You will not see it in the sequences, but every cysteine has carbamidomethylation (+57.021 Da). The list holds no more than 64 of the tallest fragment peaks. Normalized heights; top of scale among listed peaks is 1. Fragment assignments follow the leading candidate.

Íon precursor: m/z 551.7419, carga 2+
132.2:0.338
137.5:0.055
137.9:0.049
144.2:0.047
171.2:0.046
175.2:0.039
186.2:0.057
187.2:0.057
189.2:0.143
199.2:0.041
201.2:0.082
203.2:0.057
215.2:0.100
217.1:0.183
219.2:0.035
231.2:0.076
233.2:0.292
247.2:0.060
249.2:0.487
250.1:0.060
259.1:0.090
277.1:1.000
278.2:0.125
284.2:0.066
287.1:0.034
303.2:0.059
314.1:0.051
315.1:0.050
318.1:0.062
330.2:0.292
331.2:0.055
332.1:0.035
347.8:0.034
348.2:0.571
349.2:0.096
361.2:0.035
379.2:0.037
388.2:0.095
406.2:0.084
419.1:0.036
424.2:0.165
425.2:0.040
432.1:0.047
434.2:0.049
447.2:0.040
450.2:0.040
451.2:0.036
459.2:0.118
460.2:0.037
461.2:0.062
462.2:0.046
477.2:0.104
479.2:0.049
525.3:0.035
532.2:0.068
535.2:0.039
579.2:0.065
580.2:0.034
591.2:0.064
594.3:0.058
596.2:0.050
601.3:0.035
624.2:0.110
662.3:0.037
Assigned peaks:
132.2 → y1
233.2 → y2
348.2 → y3
479.2 → y4
277.1 → b2
424.2 → b3
624.2 → b5
330.2 → y3-H2O
461.2 → y4-H2O
532.2 → y5-H2O
259.1 → b2-H2O
406.2 → b3-H2O
535.2 → b4-H2O
249.2 → a2
425.2 → b3 isotope
Best hit: FEFEAMDTL - 99%
Mods: none
Molecular formula: C50H71N9O17S
Monoisotopic mass: 1101.4689 Da
Precursor mass error: +0.3 ppm
Matched intensity: 56%
Backbone bonds with an ion: 6 of 8
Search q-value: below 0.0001
Protein match: Ribulose bisphosphate carboxylase large chain (cbbL, Q10WH6)
Residues: 468-476
Taxon: Trichodesmium erythraeum
Measured neutral mass: 1101.469 Da

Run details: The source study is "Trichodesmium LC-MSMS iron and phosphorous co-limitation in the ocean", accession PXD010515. Species: Trichodesmium erythraeum IMS101. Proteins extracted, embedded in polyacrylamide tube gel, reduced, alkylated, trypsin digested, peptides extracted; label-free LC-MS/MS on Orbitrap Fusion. Recorded for this sample: strain: IMS101. Cleaved with trypsin. Which instrument? Orbitrap Fusion. Fragment masses are of low resolution, good to about 0.5 m/z.